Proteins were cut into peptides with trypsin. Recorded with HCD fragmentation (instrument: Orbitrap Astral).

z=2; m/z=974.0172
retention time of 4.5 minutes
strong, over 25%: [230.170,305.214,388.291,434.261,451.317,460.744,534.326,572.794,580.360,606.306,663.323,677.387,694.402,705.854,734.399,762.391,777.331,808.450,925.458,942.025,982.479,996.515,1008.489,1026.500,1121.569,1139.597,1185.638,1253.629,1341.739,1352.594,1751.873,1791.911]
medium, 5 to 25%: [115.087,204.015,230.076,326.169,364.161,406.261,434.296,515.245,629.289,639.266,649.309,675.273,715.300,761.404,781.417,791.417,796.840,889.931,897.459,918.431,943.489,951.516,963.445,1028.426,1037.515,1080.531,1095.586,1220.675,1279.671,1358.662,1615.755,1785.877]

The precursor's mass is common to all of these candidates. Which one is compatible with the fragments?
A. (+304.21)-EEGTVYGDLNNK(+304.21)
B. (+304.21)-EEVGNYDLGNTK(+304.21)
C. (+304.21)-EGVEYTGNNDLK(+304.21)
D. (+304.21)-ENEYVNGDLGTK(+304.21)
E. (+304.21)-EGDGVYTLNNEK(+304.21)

(E)
Matched fragment ions of the b and y series: 2 for A, 3 for B, 2 for C, 2 for D and 14 for E.

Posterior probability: 0.99
Peaks accounted for: y1 = 451.317, y2 = 580.360, y3 = 694.402, y4 = 808.450, y7 = 1185.638, y9 = 1341.739, b1 = 434.261, b3 = 606.306, b4 = 663.323, b5 = 762.391, b6 = 925.458, b7 = 1026.500, b8 = 1139.597, b9 = 1253.629, y1-NH3 = 434.296, y4-NH3 = 791.417, b7-H2O = 1008.489, b8-H2O = 1121.569, a1 = 406.261, a5 = 734.399, a6 = 897.459, internal-GDG = 230.076, whole tag = 305.214